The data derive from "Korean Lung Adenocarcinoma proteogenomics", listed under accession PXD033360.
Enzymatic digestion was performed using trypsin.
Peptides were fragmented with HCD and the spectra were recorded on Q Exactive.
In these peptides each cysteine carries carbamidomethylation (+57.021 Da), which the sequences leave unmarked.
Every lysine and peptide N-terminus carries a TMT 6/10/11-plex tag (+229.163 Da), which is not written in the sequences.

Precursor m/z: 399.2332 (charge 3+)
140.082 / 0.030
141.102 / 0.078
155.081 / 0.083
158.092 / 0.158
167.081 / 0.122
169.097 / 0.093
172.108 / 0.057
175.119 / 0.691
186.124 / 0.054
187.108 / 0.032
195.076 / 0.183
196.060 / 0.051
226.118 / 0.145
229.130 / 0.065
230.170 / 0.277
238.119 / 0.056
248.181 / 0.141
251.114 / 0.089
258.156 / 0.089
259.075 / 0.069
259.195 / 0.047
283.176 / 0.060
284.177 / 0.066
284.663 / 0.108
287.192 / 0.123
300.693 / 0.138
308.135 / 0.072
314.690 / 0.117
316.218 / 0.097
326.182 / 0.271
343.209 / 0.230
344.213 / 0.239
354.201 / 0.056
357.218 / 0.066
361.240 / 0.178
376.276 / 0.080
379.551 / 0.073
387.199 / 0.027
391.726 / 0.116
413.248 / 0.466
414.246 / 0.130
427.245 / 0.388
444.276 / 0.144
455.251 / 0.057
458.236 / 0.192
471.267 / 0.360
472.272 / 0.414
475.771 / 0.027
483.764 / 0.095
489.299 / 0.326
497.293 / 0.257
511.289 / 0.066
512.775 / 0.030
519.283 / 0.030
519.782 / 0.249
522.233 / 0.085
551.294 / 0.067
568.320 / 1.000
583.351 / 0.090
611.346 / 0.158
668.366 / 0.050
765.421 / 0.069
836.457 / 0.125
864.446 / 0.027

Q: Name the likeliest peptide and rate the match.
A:
1) GGQRPGAPAR (prob. 99%)

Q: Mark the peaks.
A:
175.119: y1
343.209: y3
172.108: y3^2+
414.246: y4
471.267: y5
568.320: y6
284.663: y6^2+
455.251: y9^2+
287.192: b1
344.213: b2
472.272: b3
314.690: b4^2+
391.726: b6^2+
427.245: b7^2+
475.771: b8^2+
511.289: b9^2+
158.092: y1-NH3
229.130: y2-NH3
326.182: y3-NH3
551.294: y6-NH3
354.201: y7-NH3^2+
611.346: b4-NH3
765.421: b6-NH3
836.457: b7-NH3
259.195: a1
316.218: a2
444.276: a3
141.102: internal AP-CO
155.081: internal PG
169.097: internal AP
226.118: internal PGA
230.170: cleaved tag

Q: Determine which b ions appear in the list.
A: b1, b2, b3, b4, b6, b7, b8 and b9.

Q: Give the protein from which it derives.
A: Thrombospondin type-1 domain-containing protein 4 (THSD4, Q6ZMP0), residues 89 to 98.